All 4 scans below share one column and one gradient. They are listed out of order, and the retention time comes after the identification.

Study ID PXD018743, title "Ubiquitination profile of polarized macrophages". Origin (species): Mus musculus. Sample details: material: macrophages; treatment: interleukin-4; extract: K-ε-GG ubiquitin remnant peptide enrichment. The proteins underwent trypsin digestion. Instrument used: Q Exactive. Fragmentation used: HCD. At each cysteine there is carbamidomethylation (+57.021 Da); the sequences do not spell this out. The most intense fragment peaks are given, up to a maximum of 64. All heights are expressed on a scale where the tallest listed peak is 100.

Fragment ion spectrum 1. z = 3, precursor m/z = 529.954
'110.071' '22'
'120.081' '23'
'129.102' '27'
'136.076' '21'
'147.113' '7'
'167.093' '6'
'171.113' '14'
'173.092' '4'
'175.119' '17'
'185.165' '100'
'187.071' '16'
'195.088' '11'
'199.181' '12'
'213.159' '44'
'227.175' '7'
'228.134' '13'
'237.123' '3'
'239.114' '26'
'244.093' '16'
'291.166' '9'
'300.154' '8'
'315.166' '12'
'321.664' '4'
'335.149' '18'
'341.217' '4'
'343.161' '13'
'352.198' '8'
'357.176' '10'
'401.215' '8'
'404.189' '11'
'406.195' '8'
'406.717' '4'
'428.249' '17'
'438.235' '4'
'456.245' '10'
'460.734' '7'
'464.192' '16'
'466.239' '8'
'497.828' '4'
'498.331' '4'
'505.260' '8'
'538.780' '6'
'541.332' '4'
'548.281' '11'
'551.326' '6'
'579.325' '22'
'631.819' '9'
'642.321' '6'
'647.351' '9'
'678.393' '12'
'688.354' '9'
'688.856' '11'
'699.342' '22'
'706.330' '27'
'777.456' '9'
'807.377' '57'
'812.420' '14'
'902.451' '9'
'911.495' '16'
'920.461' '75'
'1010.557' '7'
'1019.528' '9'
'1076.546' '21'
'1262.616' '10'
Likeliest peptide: VLLGEGVLTK(gg)ECR, 99%
Ion assignments:
185.165 a2
920.461 y6
807.377 y5
213.159 b2
706.330 y4
1076.546 y8
335.149 y2
175.119 y1
464.192 y3
244.093 internal-GEG
187.071 internal-GE
171.113 internal-LG
343.161 internal-GEGV
199.181 internal-LL-CO
404.189 y5++
688.856 y11++ isotope
357.176 internal-LGEG
1262.616 y10
688.354 y11++
1019.528 y7
902.451 y6-H2O
300.154 internal-LGE
227.175 internal-LL
460.734 y6++
538.780 y8++
Elution time: 51.4 minutes

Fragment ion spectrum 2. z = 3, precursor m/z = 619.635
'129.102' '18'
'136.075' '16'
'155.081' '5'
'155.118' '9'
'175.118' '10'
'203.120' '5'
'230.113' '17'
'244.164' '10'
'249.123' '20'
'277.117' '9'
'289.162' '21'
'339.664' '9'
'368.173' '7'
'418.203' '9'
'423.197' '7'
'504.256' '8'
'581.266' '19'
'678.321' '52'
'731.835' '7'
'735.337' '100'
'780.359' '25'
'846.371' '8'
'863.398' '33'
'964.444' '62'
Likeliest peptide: FEK(gg)NFITQGPYENR, 99%
Ion assignments:
735.337 y6
964.444 y8
678.321 y5
863.398 y7
780.359 b5
289.162 y2
249.123 a2
581.266 y4
230.113 internal-TQ
136.075 immonium Y
175.118 y1
418.203 y3
277.117 b2
339.664 y5++
504.256 internal-K(gg)NF
846.371 y7-NH3
423.197 y7-H2O++
368.173 y6++
155.081 internal-GP
Elution time: 50.1 minutes

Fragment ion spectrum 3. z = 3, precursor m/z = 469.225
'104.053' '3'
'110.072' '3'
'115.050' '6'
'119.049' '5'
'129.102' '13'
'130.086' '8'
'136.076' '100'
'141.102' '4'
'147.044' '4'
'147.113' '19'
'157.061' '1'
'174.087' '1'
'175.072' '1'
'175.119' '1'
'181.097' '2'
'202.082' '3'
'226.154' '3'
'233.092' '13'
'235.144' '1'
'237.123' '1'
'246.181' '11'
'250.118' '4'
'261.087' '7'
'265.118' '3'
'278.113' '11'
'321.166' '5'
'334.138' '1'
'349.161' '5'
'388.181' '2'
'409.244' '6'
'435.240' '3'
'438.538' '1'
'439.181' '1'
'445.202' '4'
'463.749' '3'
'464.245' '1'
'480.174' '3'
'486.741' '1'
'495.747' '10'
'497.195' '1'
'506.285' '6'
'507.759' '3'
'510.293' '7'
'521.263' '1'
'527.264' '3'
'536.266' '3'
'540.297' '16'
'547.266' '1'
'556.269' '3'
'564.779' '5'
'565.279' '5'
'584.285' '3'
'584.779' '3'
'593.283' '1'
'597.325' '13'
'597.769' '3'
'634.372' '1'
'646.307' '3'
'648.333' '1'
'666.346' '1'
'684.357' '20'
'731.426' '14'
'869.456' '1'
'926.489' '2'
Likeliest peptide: YNSDK(gg)SSTYVK, 99%
Ion assignments:
136.076 immonium Y
684.357 y6
147.113 y1
129.102 y1-H2O
597.325 y5
278.113 b2
246.181 y2
130.086 y1-NH3
510.293 y4
261.087 b2-NH3
409.244 y3
565.279 y9++ isotope
564.779 y9++
250.118 a2
445.202 internal-SDK(gg)
265.118 internal-TY
556.269 y9-NH3++
202.082 internal-NS
480.174 b4
463.749 y7++
926.489 y7
157.061 internal-SS-H2O
174.087 internal-NS-CO
521.263 y8++
439.181 internal-SSTY
666.346 y6-H2O
175.072 internal-SS
237.123 internal-TY-CO
Elution time: 24.2 minutes

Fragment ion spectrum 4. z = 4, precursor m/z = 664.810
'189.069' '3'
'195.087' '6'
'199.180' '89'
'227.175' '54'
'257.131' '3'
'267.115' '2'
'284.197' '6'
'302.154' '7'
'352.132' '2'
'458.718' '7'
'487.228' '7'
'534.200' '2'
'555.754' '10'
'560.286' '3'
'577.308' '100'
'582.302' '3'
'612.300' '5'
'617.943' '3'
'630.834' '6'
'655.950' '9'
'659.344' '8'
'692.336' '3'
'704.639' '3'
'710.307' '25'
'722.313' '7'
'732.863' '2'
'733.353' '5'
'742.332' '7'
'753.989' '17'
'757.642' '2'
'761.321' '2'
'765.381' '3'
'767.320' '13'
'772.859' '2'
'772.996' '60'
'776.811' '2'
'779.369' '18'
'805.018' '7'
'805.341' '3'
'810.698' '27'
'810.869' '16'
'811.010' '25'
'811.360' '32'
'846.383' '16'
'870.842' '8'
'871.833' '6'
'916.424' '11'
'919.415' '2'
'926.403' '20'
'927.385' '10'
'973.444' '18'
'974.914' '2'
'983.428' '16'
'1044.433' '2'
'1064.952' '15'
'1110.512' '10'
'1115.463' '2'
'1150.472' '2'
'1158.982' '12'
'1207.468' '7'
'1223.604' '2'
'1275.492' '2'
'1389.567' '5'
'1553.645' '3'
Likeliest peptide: ILIGMYNCAHEMLHGHSDPSFAR, 99%
Ion assignments:
577.308 y5
199.180 a2
772.996 y20+++
227.175 b2
810.698 y21+++
710.307 y18+++
926.403 y16++
973.444 y9
779.369 y7
753.989 y19+++
983.428 y17++
846.383 y15++
810.869 y14++
1064.952 y18++
1158.982 y20++
916.424 y8
555.754 y10++
1110.512 y10
655.950 y17+++
742.332 y13++
458.718 y8++
302.154 internal-IGM
487.228 y9++
195.087 internal-HG
284.197 internal-LIG
612.300 y11++
692.336 y6
189.069 internal-GM
560.286 y5-NH3
617.943 y16+++
1223.604 y11
352.132 internal-GMY
1150.472 y20-NH3++
974.914 y17-NH3++
Elution time: 59.3 minutes